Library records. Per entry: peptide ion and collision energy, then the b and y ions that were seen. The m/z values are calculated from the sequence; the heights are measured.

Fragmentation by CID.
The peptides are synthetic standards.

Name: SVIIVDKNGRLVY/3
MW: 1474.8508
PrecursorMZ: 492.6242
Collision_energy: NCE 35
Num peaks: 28
182.081 2 y1
187.108 5 b2
281.150 1 y2
300.192 3 b3
304.182 1 y5²⁺
361.203 1 y6²⁺
378.237 1 b7²⁺
394.234 1 y3
413.276 1 b4
425.251 1 y7²⁺
463.769 1 b9²⁺
512.344 1 b5
532.298 5 y9²⁺
541.819 1 b10²⁺
550.335 1 y4
588.840 11 y10²⁺
598.362 1 b11²⁺
607.356 1 y5
627.371 1 b6
645.382 100 y11²⁺
647.896 14 b12²⁺
694.917 1 y12²⁺
721.399 1 y6
755.466 1 b7
849.494 1 y7
869.509 1 b8
964.521 1 y8
1063.589 1 y9

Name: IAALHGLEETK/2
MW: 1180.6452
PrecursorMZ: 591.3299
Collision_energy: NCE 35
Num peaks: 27
185.128 11 b2
248.160 24 y2
253.658 2 b5²⁺
256.166 27 b3
310.169 1 y5²⁺
369.250 4 b4
377.203 15 y3
403.232 1 b8²⁺
407.209 17 y7²⁺
463.751 17 y8²⁺
467.753 1 b9²⁺
499.269 71 y9²⁺
506.246 45 y4
506.309 45 b5
518.277 2 b10²⁺
534.788 49 y10²⁺
563.330 8 b6
619.330 5 y5
676.351 100 y6
676.414 100 b7
805.457 15 b8
813.410 100 y7
926.494 14 y8
934.499 55 b9
997.531 20 y9
1035.547 11 b10
1068.568 3 y10

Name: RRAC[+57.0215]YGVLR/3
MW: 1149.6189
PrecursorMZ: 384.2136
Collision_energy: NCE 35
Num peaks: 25
157.108 30 b2²⁺
175.119 77 y1
192.627 5 b3²⁺
194.139 3 y3²⁺
222.650 3 y4²⁺
272.642 16 b4²⁺
288.203 42 y2
304.182 16 y5²⁺
313.210 11 b2
354.174 29 b5²⁺
384.197 4 y6²⁺
384.247 4 b3
387.271 5 y3
419.716 7 y7²⁺
432.219 84 b7²⁺
444.293 100 y4
488.761 73 b8²⁺
497.766 49 y8²⁺
544.277 2 b4
607.356 26 y5
707.341 1 b5
764.362 1 b6
767.387 3 y6
838.424 6 y7
863.430 3 b7